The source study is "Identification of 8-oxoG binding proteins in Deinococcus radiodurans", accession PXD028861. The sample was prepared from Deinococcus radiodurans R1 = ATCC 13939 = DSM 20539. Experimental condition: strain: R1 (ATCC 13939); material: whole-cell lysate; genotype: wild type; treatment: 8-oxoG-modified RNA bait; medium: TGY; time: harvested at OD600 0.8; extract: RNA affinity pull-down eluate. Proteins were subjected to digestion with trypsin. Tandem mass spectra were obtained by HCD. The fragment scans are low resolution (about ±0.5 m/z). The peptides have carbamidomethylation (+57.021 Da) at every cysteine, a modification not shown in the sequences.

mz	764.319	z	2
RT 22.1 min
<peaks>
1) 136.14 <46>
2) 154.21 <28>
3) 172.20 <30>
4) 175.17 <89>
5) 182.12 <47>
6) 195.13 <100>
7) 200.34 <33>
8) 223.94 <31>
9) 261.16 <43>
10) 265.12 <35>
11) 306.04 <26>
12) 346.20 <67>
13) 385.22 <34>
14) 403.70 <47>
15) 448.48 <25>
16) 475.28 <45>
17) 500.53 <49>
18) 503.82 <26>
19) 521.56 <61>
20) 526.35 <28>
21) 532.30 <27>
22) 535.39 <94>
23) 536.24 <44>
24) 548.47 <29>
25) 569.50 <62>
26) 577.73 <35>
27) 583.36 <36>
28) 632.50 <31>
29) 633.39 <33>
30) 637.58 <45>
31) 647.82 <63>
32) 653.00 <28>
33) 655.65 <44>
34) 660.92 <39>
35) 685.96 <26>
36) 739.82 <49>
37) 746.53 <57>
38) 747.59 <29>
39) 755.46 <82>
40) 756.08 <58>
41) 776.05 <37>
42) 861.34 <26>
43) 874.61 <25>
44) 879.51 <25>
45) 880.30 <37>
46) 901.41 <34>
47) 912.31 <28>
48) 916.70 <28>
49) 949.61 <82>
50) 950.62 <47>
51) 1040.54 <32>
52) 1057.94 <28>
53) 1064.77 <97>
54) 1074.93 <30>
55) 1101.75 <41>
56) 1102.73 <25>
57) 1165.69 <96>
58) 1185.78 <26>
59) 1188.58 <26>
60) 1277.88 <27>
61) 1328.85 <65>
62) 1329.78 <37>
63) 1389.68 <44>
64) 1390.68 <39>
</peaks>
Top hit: QAYTDANNDGTSDR
ID confidence: highly likely, 90%
Mods: none
Monoisotopic mass: 1526.6233 Da
Residues whose order the peaks leave open: Q1-A2, A6-D9, G10-D13
Peaks accounted for: 136.14 (Y immonium), 172.20 (a2), 175.17 (y1), 200.34 (b2), 535.39 (y5), 536.24 (y5 isotope), 583.36 (y11 2+), 632.50 (b6-H2O), 633.39 (b6-NH3 or y6-NH3), 755.46 (precursor-H2O 2+), 861.34 (b8-NH3 or y8-NH3), 949.61 (y9), 950.62 (y9 isotope), 1064.77 (y10), 1165.69 (y11), 1328.85 (y12), 1329.78 (y12 isotope)